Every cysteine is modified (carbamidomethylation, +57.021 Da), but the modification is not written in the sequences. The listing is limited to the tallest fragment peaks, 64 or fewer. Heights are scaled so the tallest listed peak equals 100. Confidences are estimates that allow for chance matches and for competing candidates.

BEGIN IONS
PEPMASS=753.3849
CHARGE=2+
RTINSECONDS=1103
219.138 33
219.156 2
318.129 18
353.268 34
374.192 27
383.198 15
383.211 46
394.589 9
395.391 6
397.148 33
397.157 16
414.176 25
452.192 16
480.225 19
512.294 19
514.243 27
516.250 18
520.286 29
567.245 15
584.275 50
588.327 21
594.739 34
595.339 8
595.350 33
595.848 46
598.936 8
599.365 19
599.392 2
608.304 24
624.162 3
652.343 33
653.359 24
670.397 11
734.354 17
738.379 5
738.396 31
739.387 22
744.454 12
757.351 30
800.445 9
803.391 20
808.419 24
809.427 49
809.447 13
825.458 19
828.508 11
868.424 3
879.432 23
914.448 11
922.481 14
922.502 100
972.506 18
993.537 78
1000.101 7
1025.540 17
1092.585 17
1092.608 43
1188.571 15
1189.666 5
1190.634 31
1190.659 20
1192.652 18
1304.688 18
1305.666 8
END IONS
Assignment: SNDPVALAFAEMLK, probability 99%
PTMs: none | Bond coverage: 8 of 13 | Residues the ladder does not order: S1-N2, F9-A10, E11-K14
Fragment matches:
mz,ion
922.502,y8
993.537,y9
584.275,b6
809.427,y7
1092.608,y10
520.286,y4
1304.688,y12
567.245,b6-NH3
595.339,y11 2+
1189.666,y11
738.379,y6

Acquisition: The sample comes from Mus musculus. Proteolytic enzyme: trypsin.